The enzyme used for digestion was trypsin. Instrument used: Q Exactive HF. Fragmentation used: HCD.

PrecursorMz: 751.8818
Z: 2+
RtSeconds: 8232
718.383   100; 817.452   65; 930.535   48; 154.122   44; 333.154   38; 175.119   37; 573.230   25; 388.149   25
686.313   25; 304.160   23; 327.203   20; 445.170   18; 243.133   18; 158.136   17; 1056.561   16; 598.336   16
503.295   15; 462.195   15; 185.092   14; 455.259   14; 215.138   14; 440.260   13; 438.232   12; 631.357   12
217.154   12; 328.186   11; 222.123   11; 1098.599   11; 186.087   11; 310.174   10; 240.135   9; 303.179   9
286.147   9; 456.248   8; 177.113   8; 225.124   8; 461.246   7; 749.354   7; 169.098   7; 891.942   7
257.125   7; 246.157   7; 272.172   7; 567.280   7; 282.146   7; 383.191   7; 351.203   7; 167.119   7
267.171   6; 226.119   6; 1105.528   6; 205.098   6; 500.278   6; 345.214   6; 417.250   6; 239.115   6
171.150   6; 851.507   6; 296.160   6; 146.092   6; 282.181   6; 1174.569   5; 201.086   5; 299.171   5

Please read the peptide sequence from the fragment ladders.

The neutral mass of the precursor (m/z 751.8818, 2+) is 1501.749 Da.

y ions: C-terminus first, starting mass water plus a proton (19.018):
y1 175.119: +156.101 = R
y2 303.179: +128.060 = Q
y4 503.295: +200.116 = maybe L/I + S, or T + V; order not shown
y5 631.357: +128.062 = Q
y6 718.383: +87.026 = S
y7 817.452: +99.069 = V
y8 930.535: +113.083 = L/I
Gap from the last y ion to MH+: 572.22 = an unread stretch

b series, read from the N-terminus, beginning at a proton (1.007):
b(n) 388.149: +387.142 = an unread stretch
b(n) 445.170: +57.021 = G
b(n) 573.230: +128.060 = Q
b(n) 686.313: +113.083 = L/I

Partial sequence: {387.142}GQLVSQ{200.116}QR. I and L are not distinguished.

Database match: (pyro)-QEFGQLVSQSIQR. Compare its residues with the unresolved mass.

387.142: (pyro)-QEF, 387.143 by calculation
200.116: SI, 200.116 by calculation
Calculated mass 1501.753 Da; observed 1501.749 Da.

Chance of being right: 0.99
Peak assignments:
mz,ion
175.119,y1
186.087,internal GQ
205.098,internal FG
286.147,y2-NH3
299.171,internal GQL
303.179,y2
333.154,internal FGQ
388.149,b3
445.170,b4
462.195,internal EFGQ
503.295,y4
573.230,b5
631.357,y5
686.313,b6
718.383,y6
817.452,y7
930.535,y8